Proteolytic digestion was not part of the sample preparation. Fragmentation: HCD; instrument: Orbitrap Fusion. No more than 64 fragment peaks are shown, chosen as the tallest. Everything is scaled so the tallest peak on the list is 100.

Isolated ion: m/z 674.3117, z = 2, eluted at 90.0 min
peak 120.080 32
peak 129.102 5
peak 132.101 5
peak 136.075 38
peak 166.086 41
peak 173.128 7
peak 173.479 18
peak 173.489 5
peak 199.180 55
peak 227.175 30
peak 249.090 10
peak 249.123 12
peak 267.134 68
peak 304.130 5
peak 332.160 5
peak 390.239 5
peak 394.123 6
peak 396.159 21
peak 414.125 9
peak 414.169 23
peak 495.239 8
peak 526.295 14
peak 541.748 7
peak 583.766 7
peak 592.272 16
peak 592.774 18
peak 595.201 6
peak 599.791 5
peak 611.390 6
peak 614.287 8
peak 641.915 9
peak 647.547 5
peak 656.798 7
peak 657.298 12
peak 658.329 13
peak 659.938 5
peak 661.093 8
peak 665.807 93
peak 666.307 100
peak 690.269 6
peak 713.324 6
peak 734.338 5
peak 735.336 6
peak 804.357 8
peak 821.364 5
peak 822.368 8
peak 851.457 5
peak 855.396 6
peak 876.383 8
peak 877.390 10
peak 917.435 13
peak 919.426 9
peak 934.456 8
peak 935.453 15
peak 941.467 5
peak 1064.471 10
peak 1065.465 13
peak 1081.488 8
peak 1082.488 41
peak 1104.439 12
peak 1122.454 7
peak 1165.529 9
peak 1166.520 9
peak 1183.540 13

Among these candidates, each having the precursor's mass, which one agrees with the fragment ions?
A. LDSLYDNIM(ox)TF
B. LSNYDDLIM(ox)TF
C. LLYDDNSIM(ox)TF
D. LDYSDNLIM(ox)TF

Answer: C

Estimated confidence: 99%
Explained peaks:
- y1, 166.09
- y2, 267.13
- y3, 414.17
- y5, 614.29
- b2, 227.18
- b3, 390.24
- b6, 734.34
- b7, 821.36
- b8, 934.46
- b9, 1081.49
- y2-H2O, 249.12
- y3-H2O, 396.16
- b8-NH3, 917.44
- b9-NH3, 1064.47
- a2, 199.18
- internal-M(ox)T, 249.09
- internal-YDD, 394.12
- imm F, 120.08
- imm Y, 136.08
- b9-NH3 13C, 1065.47